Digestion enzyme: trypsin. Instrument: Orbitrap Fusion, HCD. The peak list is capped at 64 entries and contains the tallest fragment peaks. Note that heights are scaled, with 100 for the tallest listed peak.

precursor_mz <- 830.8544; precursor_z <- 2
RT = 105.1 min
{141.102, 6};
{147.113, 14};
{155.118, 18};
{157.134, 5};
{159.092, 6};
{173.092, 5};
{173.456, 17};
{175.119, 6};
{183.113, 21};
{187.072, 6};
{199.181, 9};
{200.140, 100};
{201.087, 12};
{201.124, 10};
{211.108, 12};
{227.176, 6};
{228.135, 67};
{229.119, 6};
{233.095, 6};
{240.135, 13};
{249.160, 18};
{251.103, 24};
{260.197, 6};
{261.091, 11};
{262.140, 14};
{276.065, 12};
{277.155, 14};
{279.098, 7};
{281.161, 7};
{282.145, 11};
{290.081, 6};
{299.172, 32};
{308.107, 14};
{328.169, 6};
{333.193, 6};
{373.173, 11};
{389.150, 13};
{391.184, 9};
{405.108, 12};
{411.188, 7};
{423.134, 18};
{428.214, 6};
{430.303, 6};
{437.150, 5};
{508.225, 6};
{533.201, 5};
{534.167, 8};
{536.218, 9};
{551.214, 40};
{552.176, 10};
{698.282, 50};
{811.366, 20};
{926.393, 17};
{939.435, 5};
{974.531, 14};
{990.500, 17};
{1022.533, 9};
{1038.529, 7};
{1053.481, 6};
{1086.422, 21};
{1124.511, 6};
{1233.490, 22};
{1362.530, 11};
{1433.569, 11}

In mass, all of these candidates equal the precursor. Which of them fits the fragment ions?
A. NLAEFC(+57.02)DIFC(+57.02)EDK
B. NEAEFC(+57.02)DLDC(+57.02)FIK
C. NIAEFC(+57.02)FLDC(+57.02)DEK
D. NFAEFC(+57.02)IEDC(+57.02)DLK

A, i.e. NLAEFC(+57.02)DIFC(+57.02)EDK.

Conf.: secure
Ion assignments:
- 200.140: a2
- 228.135: b2
- 698.282: y5
- 551.214: y4
- 299.172: b3
- 1233.490: y9
- 1086.422: y8
- 811.366: y6
- 423.134: int. FC(+57.02)D
- 926.393: y7
- 308.107: int. FC(+57.02)
- 262.140: y2
- 147.113: y1
- 389.150: int. C(+57.02)DI
- 211.108: b2-17
- 276.065: int. C(+57.02)D
- 405.108: int. C(+57.02)ED
- 201.087: int. AE
- 282.145: b3-17
- 1433.569: y11
- 373.173: y3-18
- 1362.530: y10
- 201.124: int. DI-28
- 552.176: int. EFC(+57.02)D
- 536.218: int. FC(+57.02)DI
- 391.184: y3
- 411.188: b4-17
- 281.161: b3-18
- 290.081: int. C(+57.02)E
- 229.119: int. DI
- 428.214: b4
- 533.201: y4-18
- 437.150: int. EFC(+57.02)
- 173.092: int. AE-28